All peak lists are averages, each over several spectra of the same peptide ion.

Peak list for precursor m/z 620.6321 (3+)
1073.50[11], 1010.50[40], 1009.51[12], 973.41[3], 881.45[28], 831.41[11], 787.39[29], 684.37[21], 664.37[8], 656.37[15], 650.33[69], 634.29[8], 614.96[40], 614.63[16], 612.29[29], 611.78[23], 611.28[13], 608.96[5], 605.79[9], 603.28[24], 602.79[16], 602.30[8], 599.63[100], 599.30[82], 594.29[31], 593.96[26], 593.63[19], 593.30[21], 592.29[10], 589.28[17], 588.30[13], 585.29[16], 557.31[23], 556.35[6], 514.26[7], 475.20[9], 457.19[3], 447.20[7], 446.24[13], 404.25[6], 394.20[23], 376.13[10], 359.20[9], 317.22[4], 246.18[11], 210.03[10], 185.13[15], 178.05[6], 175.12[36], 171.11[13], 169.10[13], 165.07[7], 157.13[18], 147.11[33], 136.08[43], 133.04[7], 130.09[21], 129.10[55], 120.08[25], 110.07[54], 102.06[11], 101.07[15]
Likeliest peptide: ERVEAVM[+15.9949]NQHGFSPSR
Assignment confidence: near certain, 99%
Other possibilities: none in contention
Mods: oxidation on M7
Calculated monoisotopic mass: 1858.8744 Da
Matched intensity: 55%
Backbone bonds with an ion: 10 of 15
Order not shown by the fragments: E1-E4, N8-Q9, P14-S15
Peak labels: 101.07 is imm(Q) | 102.06 is a(1) | 110.07 is imm(H) | 120.08 is imm(F) | 175.12 is y(1) | 359.20 is y(3) | 394.20 is y(7)++ | 446.24 is y(4) | 514.26 is b(4) | 557.31 is a(5) | 585.29 is b(5) | 593.30 is y(5) | 599.30 is p-CH4SO+++ | 599.63 is p-CH4SO+++ 13C | 605.79 is b(10)++ | 614.63 is p-H2O+++ | 614.96 is p-NH3+++ | 634.29 is b(11)++ | 650.33 is y(6) | 656.37 is a(6) | 684.37 is b(6) | 787.39 is y(7) | 831.41 is b(7) | 881.45 is b(8)-CH4SO | 1009.51 is b(9)-CH4SO | 1073.50 is b(9)

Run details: Origin (species): Escherichia coli. MS2 fragmentation method: HCD.